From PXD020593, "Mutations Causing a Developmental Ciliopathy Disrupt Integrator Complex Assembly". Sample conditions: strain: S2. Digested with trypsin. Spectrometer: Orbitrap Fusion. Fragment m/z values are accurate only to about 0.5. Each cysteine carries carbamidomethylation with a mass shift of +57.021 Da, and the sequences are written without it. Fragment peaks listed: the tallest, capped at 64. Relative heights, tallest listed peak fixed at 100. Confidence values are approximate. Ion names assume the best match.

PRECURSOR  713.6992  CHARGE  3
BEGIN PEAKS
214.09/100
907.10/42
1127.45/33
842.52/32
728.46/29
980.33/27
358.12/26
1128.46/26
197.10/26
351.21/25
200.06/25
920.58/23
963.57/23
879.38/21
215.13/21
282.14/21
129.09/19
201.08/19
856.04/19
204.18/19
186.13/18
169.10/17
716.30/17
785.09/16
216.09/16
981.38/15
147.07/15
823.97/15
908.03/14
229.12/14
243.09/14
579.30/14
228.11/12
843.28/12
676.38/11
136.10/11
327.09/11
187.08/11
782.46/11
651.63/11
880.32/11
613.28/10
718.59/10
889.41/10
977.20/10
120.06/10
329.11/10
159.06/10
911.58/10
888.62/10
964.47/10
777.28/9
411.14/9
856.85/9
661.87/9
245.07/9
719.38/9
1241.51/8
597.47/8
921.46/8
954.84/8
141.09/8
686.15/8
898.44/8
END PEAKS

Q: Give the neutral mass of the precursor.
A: The m/z less the proton mass (1.00728), all multiplied by 3, is 2138.076 Da.

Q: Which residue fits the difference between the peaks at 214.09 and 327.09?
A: The gap equals 113.00 and corresponds to leucine or isoleucine (L/I), which has a residue mass of 113.08.

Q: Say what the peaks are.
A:
| m/z | ion |
|---|---|
| 147.07 | y1 +K |
| 204.18 | y2 +G |
| 351.21 | y3 +F |
| 579.30 | y5 +EV |
| 716.30 | y6 +H |
| 879.38 | y7 +Y |
| 980.33 | y8 +T |
| 1127.45 | y9 +F |
| 728.46 | y12^2 +SQL |
| 785.09 | y13^2 +I |
| 842.52 | y14^2 +D |
| 907.10 | y15^2 +E |
| 963.57 | y16^2 +I |
| 214.09 | b2 +VN |
| 327.09 | b3 +I |
| 129.09 | y1-18 |
| 197.10 | b2-17 |
| 186.13 | a2 or y2-18 |
| 120.06 | imm F |
| 136.10 | imm Y |
| 880.32 | y7 isotope |
| 981.38 | y8 isotope |
| 1128.46 | y9 isotope |

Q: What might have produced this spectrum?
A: VNIEDISQLFTYHEVFGK, probability 0.99

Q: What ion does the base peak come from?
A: The peak at m/z 214.09 is assigned to b2, which represents the first 2 residues (VN), charge 1+.

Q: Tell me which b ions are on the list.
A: b2 and b3.

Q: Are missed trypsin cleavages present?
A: Count: 0.